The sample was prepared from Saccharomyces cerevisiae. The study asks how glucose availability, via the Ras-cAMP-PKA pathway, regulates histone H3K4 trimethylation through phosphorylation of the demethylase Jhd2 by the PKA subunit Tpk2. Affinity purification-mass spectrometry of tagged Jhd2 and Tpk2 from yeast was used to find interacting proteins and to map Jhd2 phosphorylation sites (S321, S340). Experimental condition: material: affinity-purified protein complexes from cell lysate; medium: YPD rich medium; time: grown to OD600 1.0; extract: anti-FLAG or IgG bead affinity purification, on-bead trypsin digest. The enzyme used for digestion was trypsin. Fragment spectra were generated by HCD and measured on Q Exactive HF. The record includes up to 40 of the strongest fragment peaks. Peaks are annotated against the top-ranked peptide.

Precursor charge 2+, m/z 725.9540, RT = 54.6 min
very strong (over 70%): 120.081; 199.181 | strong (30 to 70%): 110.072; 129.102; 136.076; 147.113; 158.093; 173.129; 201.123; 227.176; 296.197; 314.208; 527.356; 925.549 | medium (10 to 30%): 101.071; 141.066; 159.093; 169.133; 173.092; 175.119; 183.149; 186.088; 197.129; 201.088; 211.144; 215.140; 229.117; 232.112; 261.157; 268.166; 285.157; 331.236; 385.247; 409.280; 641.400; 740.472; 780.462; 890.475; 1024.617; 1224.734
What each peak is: y1 +K at 147.113, y3 +AI at 331.236, y5 +PV at 527.356, y6 +N at 641.400, y7 +V at 740.472, y9 +NA at 925.549, y10 +V at 1024.617, y12 +SI at 1224.734, b2 +LI at 227.176, b3 +S at 314.208, y1-H2O at 129.102, b3-H2O at 296.197, b4-H2O at 409.280, a2 at 199.181, int NA-CO at 158.093, int PV-CO at 169.133, int IS-CO at 173.129, int NA at 186.088, int PV at 197.129, int IS at 201.123, int PVA at 268.166, int VNA at 285.157
Proposed sequence: LISIVNAVNPVAIK
Match confidence: 99%
Close rivals: none found
Monoisotopic mass: 1449.8919 Da
Explained intensity: 64%
Cleavages seen: 9 of 13
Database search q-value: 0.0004